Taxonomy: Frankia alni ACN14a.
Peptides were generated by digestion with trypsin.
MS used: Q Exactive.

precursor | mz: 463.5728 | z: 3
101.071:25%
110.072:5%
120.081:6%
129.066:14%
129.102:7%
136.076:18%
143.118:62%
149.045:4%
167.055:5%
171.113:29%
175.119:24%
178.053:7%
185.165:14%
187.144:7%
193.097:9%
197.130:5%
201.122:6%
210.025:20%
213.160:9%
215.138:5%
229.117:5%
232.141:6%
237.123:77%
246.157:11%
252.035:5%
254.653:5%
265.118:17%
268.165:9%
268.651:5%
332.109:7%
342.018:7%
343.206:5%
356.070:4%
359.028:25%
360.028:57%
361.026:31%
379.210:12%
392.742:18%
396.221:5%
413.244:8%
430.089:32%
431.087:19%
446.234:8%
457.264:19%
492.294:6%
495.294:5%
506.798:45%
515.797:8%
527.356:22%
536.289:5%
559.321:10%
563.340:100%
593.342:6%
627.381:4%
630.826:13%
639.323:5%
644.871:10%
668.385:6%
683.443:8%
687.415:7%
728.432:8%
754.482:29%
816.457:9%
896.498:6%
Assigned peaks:
- y1 +R, 175.119
- y2 +G, 232.141
- y3 +F, 379.210
- y4 +I, 492.294
- y5 +T, 593.342
- b4++, 268.651
- H immonium, 110.072
- F immonium, 120.081
Proposed peptide: HREIMETIFGR (90%)
Elemental formula: C60H97N19O17S | Calculated monoisotopic mass: 1387.7031 Da | Intensity explained: 7% | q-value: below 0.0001 | Protein's organism: Frankia alni